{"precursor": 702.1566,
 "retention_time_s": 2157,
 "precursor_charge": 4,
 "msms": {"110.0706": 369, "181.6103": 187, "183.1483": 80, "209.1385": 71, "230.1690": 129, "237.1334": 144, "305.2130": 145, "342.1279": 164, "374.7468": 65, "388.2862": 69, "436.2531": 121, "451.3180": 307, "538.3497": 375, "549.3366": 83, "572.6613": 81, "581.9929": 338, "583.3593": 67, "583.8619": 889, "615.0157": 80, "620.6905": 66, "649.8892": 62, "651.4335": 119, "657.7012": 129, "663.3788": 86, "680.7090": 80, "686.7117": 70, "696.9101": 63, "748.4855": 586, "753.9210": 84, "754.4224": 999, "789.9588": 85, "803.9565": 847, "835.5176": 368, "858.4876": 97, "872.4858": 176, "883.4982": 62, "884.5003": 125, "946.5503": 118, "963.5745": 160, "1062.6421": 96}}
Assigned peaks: 451.3180: y1, 538.3497: y2, 651.4335: y3, 748.4855: y4, 374.7468: y4 2+, 835.5176: y5, 963.5745: y6, 1062.6421: y7, 649.8892: y9 2+, 436.2531: b1, 549.3366: b2, 663.3788: b3, 583.8619: b5 2+, 696.9101: b7 2+, 754.4224: b8 2+, 803.9565: b9 2+, 872.4858: b10 2+, 581.9929: b10 3+, 615.0157: b11 3+, 657.7012: b12 3+, 686.7117: b13 3+, 946.5503: y6-NH3, 209.1385: internal-VH-CO, 237.1334: internal-VH, 342.1279: internal-PED, 110.0706: imm(H), 305.2130: cleaved tag
Proposed peptides:
1. (+304.21)-MLNAK(+304.21)PEDVHVQSPLSK(+304.21) (confidence 99%)
Mods: a TMTpro tag on the N-terminus, a TMTpro tag on K5 and a TMTpro tag on K17
Formula: C106[13C]21H212N26[15N]6O35S
Precursor mass error: -2.4 ppm
Intensity explained: 85%
Bond coverage: 14 of 16
Source protein: Sentrin-specific protease 7 (SENP7, Q9BQF6)
Organism: Homo sapiens
Observed mass: 2804.597 Da
Order taken from the database: A4-K5, P6-E7

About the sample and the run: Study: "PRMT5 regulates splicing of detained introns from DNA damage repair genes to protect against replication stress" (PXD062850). Organism of origin: Homo sapiens. Sample conditions: material: Merkel cell carcinoma cells. Enzyme used for proteolysis: trypsin. Which instrument and fragmentation? Orbitrap Eclipse and HCD.